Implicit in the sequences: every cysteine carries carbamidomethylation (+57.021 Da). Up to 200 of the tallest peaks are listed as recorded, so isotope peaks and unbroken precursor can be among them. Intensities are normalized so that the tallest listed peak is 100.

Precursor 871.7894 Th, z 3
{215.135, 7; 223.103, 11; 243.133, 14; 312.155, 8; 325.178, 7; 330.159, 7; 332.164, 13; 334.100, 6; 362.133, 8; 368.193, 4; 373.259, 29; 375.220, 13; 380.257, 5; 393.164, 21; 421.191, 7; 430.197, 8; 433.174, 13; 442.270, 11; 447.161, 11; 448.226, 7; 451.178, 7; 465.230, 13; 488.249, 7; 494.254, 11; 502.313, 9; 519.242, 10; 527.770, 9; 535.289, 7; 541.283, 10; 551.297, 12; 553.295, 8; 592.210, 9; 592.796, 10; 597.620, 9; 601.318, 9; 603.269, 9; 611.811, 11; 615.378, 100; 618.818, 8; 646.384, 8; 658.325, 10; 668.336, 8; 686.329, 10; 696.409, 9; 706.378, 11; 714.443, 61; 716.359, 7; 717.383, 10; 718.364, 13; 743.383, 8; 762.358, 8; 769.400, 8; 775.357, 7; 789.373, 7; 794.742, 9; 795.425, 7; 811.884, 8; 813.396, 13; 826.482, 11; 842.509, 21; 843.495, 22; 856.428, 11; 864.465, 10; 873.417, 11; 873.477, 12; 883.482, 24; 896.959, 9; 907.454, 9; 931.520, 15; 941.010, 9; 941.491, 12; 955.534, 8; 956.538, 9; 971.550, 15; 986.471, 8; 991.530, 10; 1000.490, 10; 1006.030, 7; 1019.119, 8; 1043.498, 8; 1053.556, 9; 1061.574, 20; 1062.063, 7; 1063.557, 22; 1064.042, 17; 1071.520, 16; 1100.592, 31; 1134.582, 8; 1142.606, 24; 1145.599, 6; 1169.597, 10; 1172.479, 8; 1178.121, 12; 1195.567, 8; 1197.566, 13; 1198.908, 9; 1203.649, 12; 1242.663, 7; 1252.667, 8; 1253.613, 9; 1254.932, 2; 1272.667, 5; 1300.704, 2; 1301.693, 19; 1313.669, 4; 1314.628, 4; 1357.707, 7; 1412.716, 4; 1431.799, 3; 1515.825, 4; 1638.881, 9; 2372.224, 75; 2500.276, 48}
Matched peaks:
- 373.259: y3 +VVR
- 615.378: y5 +LE
- 714.443: y6 +V
- 842.509: y7 +Q
- 971.550: y8 +E
- 1100.592: y9 +E
- 1300.704: y11 +LS
- 1515.825: y13 +SQ
- 883.482: y15 2+ +HI
- 1142.606: y20 2+
- 2500.276: y22 +ES
- 243.133: b2 +IE
- 1313.669: b12
- 1169.597: y10-H2O
- 706.378: y12-NH3 2+
- 312.155: b3-H2O
- 716.359: b7-H2O
- 813.396: b15-NH3 2+
- 215.135: a2
Likeliest peptide: IESYAAVNHISQLSEEQVLEVVR
Conf.: 0.90
Mods: none
Chemical formula: C114H185N31O39
Calculated monoisotopic mass: 2612.3446 Da
Precursor error: +0.7 ppm
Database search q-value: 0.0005

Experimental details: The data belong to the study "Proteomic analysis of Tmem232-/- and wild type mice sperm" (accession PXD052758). The sample was prepared from Mus musculus. Conditions of this sample: material: sperm from caudal epididymis; time: 8 weeks old; multiplexed genotypes: Tmem232 knockout and wild type. Proteolysis: trypsin. Mass spectrometer used: timsTOF Pro. Note that fragments of known charge are reported as if singly charged.